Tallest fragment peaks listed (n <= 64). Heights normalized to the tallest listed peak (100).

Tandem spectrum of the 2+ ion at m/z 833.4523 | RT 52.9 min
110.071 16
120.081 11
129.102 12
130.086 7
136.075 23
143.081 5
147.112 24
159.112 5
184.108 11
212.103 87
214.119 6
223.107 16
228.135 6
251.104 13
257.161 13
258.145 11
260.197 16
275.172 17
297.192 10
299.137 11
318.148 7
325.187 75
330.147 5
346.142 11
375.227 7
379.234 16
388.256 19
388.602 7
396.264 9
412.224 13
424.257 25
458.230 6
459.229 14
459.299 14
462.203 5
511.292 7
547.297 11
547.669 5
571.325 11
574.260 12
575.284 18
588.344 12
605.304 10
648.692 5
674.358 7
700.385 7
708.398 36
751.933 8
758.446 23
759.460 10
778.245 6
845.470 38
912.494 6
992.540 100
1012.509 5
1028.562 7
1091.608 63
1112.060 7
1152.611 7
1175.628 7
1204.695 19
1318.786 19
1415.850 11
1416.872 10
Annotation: 120.081 (immonium F), 129.102 (y1-H2O+), 130.086 (y1-NH3+), 136.075 (immonium Y), 147.112 (y1+), 184.108 (internal PN-CO), 212.103 (internal PN), 223.107 (a2+), 228.135 (internal NL), 251.104 (b2+), 257.161 (y2-H2O+), 258.145 (y2-NH3+), 275.172 (y2+), 299.137 (internal SPN), 325.187 (internal PNL), 330.147 (b3-H2O+), 388.256 (y3+), 424.257 (internal PNLV), 459.299 (y4+), 462.203 (b4+), 571.325 (internal PNLVF), 575.284 (b5+), 588.344 (y5+), 674.358 (b6+), 708.398 (y13++), 758.446 (y7+), 845.470 (y8+), 992.540 (y9+), 1091.608 (y10+), 1204.695 (y11+)
Peptide matches:
1) YSPNLVFSGIEAIQK (prob. 90%)
PTMs: none | Elemental formula: C77H120N18O23 | Calculated mass: 1664.8774 Da | Error: +7.6 ppm | Share of listed intensity explained: 71% | Protein match: Integrin alpha-1 (ITGA1, P56199) | Location: 861-875 | Protein's organism: Homo sapiens | Neutral mass: 1664.890 Da | Stretches of unproven order: Y1-S2, P3-N4, G9-I10

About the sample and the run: The analysed material came from Homo sapiens. The experiment used HCD for fragmentation.